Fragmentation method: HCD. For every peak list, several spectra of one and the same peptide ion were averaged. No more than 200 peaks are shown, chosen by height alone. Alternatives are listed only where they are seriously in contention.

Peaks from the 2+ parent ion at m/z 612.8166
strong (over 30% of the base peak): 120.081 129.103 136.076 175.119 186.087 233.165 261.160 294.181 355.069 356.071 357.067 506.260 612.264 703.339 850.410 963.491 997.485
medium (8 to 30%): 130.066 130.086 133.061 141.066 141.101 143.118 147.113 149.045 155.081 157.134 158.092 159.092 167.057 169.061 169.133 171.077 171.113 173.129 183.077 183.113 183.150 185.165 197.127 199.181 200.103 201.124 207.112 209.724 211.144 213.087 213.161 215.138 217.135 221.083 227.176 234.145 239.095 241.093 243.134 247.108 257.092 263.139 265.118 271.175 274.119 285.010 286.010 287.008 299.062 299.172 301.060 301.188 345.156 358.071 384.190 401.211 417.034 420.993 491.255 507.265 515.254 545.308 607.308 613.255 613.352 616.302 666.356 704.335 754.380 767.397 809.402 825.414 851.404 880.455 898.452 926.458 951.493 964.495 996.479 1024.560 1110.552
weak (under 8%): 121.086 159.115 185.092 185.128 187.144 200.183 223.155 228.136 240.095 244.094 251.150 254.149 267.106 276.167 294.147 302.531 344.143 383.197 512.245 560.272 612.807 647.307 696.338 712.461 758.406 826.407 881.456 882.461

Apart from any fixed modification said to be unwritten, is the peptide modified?
None.

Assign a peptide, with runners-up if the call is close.
ANLTAFTPDFK
Reliability: 0.99

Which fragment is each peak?
147.113 (y1), 294.181 (y2), 506.260 (y4), 607.308 (y5), 754.380 (y6), 825.414 (y7), 926.458 (y8), 186.087 (b2), 299.172 (b3), 129.103 (y1-18), 130.086 (y1-17), 276.167 (y2-18), 169.061 (b2-17), 158.092 (a2), 271.175 (a3), 612.807 (parent^2+), 120.081 (immonium F), 121.086 (immonium F 13C), 507.265 (y4 13C), 826.407 (y7 13C)

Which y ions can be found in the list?
y1, y2, y4, y5, y6, y7 and y8.

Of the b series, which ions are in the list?
b2 and b3.

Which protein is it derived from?
N-acetylglucosamine-6-phosphate deacetylase (nagA, P0AF18), residues 358 to 368.